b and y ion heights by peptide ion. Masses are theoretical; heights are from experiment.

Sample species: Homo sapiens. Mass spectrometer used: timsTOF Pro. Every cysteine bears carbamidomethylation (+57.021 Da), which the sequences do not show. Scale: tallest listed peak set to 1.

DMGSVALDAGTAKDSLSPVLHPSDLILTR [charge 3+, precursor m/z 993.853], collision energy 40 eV
(526.30, 0.61) <y9++> | (561.23, 0.32) <b6> | (615.42, 0.75) <y5> | (780.96, 0.61) <y14++>
(789.34, 0.98) <b8> | (908.44, 0.65) <b19++> | (914.53, 1.00) <y8> | (1033.51, 0.61) <b21++>
(1051.59, 0.39) <y9> | (1089.49, 0.34) <b12> | (1096.11, 0.56) <y21++> | (1210.16, 0.81) <y23++>
(1245.68, 0.46) <y24++>

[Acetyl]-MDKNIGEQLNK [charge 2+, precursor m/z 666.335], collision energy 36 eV
(417.18, 1.00) <b3> | (502.30, 0.55) <y4> | (531.22, 0.81) <b4> | (644.31, 0.68) <b5>
(688.36, 0.68) <y6> | (801.45, 0.16) <y7> | (830.37, 0.58) <b7> | (915.49, 0.34) <y8>
(958.43, 0.27) <b8>

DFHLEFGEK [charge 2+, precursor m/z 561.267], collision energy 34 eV
(276.16, 1.00) <y2> | (400.16, 0.56) <b3> | (480.25, 0.73) <y4> | (513.25, 0.58) <b4>
(609.29, 0.62) <y5> | (642.29, 0.38) <b5> | (722.37, 0.26) <y6> | (859.43, 0.44) <y7>

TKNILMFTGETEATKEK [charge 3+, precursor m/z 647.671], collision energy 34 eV
(344.19, 0.36) <b3> | (475.26, 0.54) <b8++> | (505.30, 0.93) <y4> | (570.36, 0.09) <b5>
(576.34, 0.52) <y5> | (618.82, 0.09) <b11++> | (701.40, 1.00) <b6> | (705.38, 0.35) <y6>
(806.43, 0.45) <y7> | (848.47, 0.55) <b7> | (992.49, 0.59) <y9> | (1006.54, 0.83) <b9>
(1093.54, 0.48) <y10> | (1135.58, 0.09) <b10>

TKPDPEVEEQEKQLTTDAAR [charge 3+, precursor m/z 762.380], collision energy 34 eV
(216.61, 0.05) <y4++> | (230.15, 0.68) <b2> | (317.19, 0.50) <y3> | (442.23, 0.23) <b4>
(630.83, 0.12) <y11++> | (634.32, 0.39) <y6> | (695.35, 0.48) <y12++> | (747.40, 0.35) <y7>
(809.41, 0.35) <y14++> | (873.93, 0.49) <y15++> | (875.46, 0.43) <y8> | (979.97, 1.00) <y17++>
(1028.50, 0.99) <y18++>

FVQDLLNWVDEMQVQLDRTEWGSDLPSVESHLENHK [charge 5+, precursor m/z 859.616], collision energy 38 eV
(375.20, 0.54) <b3> | (398.21, 0.52) <y3> | (490.23, 0.52) <b4> | (590.29, 0.57) <y10++>
(603.31, 0.25) <b5> | (638.82, 1.00) <y11++> | (695.36, 0.07) <y12++> | (716.40, 0.49) <b6>
(752.87, 0.82) <y13++> | (777.40, 0.35) <y6> | (796.39, 0.80) <y14++> | (824.90, 0.62) <y15++>
(830.44, 0.31) <b7> | (864.43, 0.46) <y7> | (982.46, 0.39) <y17++> | (993.47, 0.71) <y8>
(1016.52, 0.38) <b8> | (1179.58, 0.55) <y10> | (1230.62, 0.23) <b10> | (1276.63, 0.75) <y11>
(1338.65, 0.60) <y23++>

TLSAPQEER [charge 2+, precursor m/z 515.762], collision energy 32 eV
(302.17, 0.60) <b3> | (304.16, 0.88) <y2> | (433.20, 1.00) <y3> | (561.26, 0.09) <y4>
(658.32, 0.61) <y5> | (729.35, 0.53) <y6> | (816.38, 0.82) <y7>

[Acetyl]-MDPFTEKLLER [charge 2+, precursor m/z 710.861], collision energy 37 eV
(304.16, 0.48) <y2> | (530.33, 0.47) <y4> | (533.21, 0.58) <b4> | (634.25, 1.00) <b5>
(658.42, 0.53) <y5> | (787.47, 0.64) <y6> | (888.51, 0.61) <y7> | (1035.58, 0.22) <y8>
(1132.64, 0.47) <y9> | (1247.66, 0.47) <y10>

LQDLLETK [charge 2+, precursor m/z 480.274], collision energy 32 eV
(248.16, 0.72) <y2> | (357.18, 0.38) <b3> | (377.20, 0.60) <y3> | (470.26, 0.58) <b4>
(490.29, 0.55) <y4> | (603.37, 1.00) <y5> | (718.40, 0.48) <y6> | (846.46, 0.33) <y7>